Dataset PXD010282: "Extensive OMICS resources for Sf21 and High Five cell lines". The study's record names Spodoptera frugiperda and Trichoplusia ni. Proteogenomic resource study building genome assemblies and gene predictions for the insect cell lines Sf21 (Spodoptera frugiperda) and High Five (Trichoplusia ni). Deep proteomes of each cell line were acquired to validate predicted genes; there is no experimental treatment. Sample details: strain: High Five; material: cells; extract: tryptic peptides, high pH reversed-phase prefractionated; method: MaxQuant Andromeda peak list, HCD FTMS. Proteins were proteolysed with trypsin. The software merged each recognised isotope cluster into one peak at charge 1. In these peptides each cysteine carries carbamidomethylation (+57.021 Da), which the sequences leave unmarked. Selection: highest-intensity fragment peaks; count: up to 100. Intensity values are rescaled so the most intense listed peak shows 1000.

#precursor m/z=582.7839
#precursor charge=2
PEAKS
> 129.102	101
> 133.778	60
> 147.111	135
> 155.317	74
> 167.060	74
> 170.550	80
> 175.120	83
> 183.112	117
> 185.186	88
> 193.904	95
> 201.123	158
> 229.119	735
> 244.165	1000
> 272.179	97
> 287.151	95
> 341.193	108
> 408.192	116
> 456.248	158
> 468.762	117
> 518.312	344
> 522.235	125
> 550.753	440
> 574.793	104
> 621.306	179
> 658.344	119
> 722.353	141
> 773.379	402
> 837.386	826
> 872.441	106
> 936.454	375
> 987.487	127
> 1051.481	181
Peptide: LDVDTVNGGM(ox)K (very high)
Mods: oxidation on M10
Molecular formula: C47H81N13O19S
Calculated mass: 1163.5492 Da
Error: +3.4 ppm
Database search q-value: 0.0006
Stretches of unproven order: G8-M10
Interpreted peaks: 129.102 -> y1-H2O+, 147.111 -> y1+, 201.123 -> a2+, 229.119 -> b2+, 408.192 -> y4+, 522.235 -> y5+, 621.306 -> y6+, 722.353 -> y7+, 773.379 -> y8-CH4SO+, 837.386 -> y8+, 936.454 -> y9+, 1051.481 -> y10+